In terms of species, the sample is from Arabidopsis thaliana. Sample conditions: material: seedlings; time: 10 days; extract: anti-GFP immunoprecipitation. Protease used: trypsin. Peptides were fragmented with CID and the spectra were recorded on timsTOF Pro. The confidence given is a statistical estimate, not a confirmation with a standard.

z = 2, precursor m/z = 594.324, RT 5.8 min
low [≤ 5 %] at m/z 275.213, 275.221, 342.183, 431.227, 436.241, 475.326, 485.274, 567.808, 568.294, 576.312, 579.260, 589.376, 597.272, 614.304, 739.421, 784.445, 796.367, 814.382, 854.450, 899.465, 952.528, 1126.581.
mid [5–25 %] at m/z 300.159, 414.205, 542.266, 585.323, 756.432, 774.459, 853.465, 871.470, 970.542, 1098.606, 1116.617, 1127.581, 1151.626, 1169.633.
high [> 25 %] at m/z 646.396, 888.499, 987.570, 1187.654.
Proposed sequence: AEVNQGNTVKK [99%]
PTMs: none | Elemental formula: C49H86N16O18 | Calculated monoisotopic mass: 1186.6306 Da | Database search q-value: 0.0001 | Protein match: Large ribosomal subunit protein uL22c (rpl22, P56795) | Residues: 84-94 | Taxon: Arabidopsis thaliana | Neutral mass: 1186.633 Da | Order not shown by the fragments: none
Annotated peaks: 275.213 = y2, 475.326 = y4, 589.376 = y5, 646.396 = y6, 774.459 = y7, 888.499 = y8, 987.570 = y9, 1116.617 = y10, 300.159 = b3, 414.205 = b4, 542.266 = b5, 814.382 = b8, 871.470 = y8-NH3, 436.241 = y8-NH3^2, 970.542 = y9-NH3, 1098.606 = y10-H2O, 796.367 = b8-H2O, 585.323 = p-H2O^2, 1187.654 = p, 342.183 = int(VNQ)